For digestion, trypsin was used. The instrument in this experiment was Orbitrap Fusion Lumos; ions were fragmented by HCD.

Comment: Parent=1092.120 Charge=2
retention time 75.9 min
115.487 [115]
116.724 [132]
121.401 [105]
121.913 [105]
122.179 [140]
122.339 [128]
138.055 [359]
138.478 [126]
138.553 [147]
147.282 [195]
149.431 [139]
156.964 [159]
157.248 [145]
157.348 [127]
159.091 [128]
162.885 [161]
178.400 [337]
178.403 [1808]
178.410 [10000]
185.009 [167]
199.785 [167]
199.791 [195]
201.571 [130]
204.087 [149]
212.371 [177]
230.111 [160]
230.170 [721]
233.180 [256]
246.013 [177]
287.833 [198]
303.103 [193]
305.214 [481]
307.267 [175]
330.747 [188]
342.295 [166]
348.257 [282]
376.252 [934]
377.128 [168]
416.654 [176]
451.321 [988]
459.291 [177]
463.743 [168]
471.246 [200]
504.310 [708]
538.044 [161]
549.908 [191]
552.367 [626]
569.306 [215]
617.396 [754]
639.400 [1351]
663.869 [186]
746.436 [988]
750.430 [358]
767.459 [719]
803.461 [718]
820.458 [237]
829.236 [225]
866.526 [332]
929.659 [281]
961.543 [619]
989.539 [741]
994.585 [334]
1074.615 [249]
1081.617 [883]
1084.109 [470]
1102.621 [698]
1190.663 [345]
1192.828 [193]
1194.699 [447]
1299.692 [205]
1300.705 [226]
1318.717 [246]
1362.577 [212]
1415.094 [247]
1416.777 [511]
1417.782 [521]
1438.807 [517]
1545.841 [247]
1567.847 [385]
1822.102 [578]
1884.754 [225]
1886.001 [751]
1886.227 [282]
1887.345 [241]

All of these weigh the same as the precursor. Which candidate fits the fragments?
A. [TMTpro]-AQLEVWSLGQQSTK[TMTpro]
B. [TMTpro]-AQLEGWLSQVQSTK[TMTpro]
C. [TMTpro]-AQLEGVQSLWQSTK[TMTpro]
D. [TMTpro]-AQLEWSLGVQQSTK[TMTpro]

B, that is, [TMTpro]-AQLEGWLSQVQSTK[TMTpro].

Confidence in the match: very high
Assignments:
ion	m/z
y1	451.321
y2	552.367
y3	639.400
y4	767.459
y5	866.526
y6	994.585
y7	1081.617
y8	1194.699
b1	376.252
b2	504.310
b3	617.396
b4	746.436
b5	803.461
b6	989.539
b7	1102.621
b10	1416.777
y4-NH3	750.430
b9-H2O	1299.692
a1	348.257
a6	961.543
imm W	159.091
whole tag	305.214
b9-H2O 13C	1300.705
b10 13C	1417.782